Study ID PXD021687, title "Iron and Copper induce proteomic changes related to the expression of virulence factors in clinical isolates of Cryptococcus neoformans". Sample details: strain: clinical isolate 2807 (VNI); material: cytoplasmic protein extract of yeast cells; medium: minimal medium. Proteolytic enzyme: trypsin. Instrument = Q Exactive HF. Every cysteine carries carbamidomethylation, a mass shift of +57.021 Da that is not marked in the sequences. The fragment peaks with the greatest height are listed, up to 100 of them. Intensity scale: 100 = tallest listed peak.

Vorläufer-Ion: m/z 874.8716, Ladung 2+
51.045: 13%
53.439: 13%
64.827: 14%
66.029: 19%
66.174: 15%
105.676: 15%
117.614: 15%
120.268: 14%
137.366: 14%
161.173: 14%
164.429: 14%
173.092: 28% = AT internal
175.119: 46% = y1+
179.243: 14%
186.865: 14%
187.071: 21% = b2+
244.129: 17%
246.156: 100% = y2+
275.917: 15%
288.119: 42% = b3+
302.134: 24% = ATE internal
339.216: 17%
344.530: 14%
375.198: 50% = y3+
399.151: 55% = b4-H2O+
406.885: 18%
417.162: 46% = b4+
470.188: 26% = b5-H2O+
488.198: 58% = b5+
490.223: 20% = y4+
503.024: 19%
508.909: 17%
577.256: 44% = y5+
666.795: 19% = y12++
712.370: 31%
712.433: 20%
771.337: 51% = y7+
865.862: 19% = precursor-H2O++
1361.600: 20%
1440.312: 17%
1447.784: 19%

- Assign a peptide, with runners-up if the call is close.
  DATEAFEDVGHSDEAR (prob. 99%)

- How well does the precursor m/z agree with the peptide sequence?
  The calculated m/z comes out at 874.8715, for an error of +0.1 ppm.

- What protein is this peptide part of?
  Cytochrome b5 (CNAG_05554, J9VZW0), residues 86 to 101.

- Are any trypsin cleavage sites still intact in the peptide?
  No missed sites.